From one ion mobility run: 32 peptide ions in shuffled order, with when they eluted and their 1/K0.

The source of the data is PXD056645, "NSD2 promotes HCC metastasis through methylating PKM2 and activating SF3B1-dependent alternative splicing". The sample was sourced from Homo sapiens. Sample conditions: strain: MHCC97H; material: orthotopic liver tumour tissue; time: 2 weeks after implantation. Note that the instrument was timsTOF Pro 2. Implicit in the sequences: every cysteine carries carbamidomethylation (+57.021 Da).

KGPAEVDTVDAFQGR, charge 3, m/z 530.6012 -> 1/K0 0.810, RT 24.5 min
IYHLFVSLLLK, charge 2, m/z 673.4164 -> 1/K0 0.994, RT 54.2 min
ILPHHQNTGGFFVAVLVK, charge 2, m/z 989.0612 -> 1/K0 1.214, RT 43.1 min
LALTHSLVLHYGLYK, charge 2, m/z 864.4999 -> 1/K0 1.156, RT 39.7 min
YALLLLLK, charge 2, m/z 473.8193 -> 1/K0 0.843, RT 55.4 min
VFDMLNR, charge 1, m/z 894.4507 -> 1/K0 1.319, RT 31.7 min
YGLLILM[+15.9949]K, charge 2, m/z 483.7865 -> 1/K0 0.844, RT 46.4 min
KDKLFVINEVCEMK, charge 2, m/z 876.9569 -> 1/K0 1.094, RT 37.0 min
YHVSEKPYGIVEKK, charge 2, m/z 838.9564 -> 1/K0 1.098, RT 15.2 min
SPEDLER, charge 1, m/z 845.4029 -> 1/K0 1.313, RT 10.7 min
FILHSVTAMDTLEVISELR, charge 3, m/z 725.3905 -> 1/K0 0.915, RT 58.4 min
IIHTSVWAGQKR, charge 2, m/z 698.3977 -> 1/K0 1.011, RT 16.6 min
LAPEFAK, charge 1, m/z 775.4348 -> 1/K0 1.281, RT 19.3 min
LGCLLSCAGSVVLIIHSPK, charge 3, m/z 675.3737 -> 1/K0 0.975, RT 52.4 min
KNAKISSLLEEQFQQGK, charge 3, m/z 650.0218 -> 1/K0 0.857, RT 31.9 min
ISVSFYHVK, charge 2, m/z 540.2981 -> 1/K0 0.900, RT 28.9 min
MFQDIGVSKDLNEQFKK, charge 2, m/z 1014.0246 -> 1/K0 1.274, RT 33.7 min
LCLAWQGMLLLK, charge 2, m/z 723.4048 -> 1/K0 1.011, RT 58.7 min
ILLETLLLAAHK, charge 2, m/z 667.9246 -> 1/K0 1.038, RT 53.2 min
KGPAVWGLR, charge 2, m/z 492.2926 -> 1/K0 0.845, RT 25.3 min
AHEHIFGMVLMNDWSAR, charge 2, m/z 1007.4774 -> 1/K0 1.196, RT 47.0 min
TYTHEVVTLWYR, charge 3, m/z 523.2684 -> 1/K0 0.805, RT 38.4 min
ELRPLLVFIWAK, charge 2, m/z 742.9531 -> 1/K0 1.028, RT 57.9 min
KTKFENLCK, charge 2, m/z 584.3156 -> 1/K0 0.913, RT 9.7 min
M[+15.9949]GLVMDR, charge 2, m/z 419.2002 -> 1/K0 0.760, RT 19.7 min
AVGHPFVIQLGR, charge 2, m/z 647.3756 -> 1/K0 0.958, RT 36.3 min
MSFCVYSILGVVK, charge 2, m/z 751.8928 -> 1/K0 1.021, RT 58.3 min
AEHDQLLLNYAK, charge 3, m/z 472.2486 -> 1/K0 0.823, RT 29.0 min
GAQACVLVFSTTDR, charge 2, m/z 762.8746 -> 1/K0 1.025, RT 38.1 min
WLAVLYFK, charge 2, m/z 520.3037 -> 1/K0 0.876, RT 54.0 min
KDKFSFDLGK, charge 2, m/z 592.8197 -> 1/K0 0.899, RT 26.2 min
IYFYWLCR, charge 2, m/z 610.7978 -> 1/K0 0.938, RT 53.0 min